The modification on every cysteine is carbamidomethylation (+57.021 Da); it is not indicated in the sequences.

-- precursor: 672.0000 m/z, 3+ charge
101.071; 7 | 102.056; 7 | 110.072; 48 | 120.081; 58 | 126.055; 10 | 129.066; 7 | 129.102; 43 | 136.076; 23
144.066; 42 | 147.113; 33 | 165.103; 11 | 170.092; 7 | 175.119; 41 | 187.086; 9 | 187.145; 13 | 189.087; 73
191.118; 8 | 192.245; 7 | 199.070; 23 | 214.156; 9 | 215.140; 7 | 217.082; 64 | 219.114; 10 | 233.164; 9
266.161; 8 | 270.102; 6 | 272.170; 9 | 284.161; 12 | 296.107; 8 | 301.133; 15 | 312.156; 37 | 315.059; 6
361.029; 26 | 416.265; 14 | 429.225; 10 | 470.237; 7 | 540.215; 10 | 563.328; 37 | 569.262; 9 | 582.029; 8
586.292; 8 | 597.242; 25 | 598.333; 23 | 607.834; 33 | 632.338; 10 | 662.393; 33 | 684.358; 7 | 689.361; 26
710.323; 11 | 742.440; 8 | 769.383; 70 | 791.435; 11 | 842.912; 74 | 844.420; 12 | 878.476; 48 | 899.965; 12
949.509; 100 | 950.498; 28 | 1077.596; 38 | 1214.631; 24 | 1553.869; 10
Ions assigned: 175.119 = y(1); 416.265 = y(3); 563.328 = y(4); 662.393 = y(5); 791.435 = y(6); 878.476 = y(7); 949.509 = y(8); 1077.596 = y(9); 607.834 = y(10)++; 689.361 = y(11)++; 769.383 = y(12)++; 842.912 = y(13)++; 217.082 = b(2); 199.070 = b(2)-H2O; 312.156 = b(3)-H2O; 189.087 = a(2); 187.145 = internal TL-CO; 215.140 = internal TL; 266.161 = internal HK; 429.225 = internal YHK; 101.071 = Q immonium; 102.056 = E immonium; 110.072 = H immonium; 120.081 = F immonium; 136.076 = Y immonium
Candidate peptides: {"DTLFCYHKASEVFLQR": "99%"}
Elemental formula: C91H136N24O26S; Share of listed intensity explained: 65%; Protein's organism: Homo sapiens; Order taken from the database: D1-T2, L14-Q15

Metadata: This one is from Homo sapiens. For digestion, trypsin was used. The method of fragmentation was HCD.